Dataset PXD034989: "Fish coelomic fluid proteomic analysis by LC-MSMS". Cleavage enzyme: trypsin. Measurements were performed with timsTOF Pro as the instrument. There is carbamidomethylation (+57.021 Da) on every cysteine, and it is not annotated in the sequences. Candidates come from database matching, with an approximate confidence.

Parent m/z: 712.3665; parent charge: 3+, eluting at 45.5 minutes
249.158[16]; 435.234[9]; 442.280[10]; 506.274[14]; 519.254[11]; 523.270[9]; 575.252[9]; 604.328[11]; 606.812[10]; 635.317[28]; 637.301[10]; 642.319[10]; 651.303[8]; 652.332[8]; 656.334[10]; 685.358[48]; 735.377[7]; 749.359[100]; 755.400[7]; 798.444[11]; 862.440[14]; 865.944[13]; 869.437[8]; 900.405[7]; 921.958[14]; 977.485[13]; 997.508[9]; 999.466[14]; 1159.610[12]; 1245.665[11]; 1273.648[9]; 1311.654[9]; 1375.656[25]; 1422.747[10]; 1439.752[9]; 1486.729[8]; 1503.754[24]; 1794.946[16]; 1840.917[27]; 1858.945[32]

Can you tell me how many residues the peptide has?
The peptide has 19 residues.

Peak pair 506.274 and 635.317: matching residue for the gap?
Observed 129.043, residue mass 129.043, matched to glutamate (E).

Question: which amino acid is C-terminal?
R, arginine.

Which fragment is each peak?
{"249.158": "a2", "435.234": "y3", "506.274": "y4", "519.254": "b4", "635.317": "y5", "685.358": "b13-NH3^2+", "749.359": "y6", "798.444": "y7-CH4SO", "862.440": "y7", "865.944": "y16^2+", "1159.610": "b11", "1273.648": "b12", "1311.654": "y13-CH4SO", "1375.656": "y13", "1439.752": "y14-CH4SO", "1486.729": "y14-NH3", "1503.754": "y14", "1794.946": "y17-CH4SO", "1840.917": "y17-H2O", "1858.945": "y17"}

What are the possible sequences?
YIQNIKPSGGTNINEALM[Oxidation]R
Estimated probability: 0.99

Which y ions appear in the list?
y3, y4, y5, y6, y7, y13, y14, y16 and y17.

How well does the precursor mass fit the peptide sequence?
That is an error of -3.0 ppm, since the calculated m/z is 712.3686.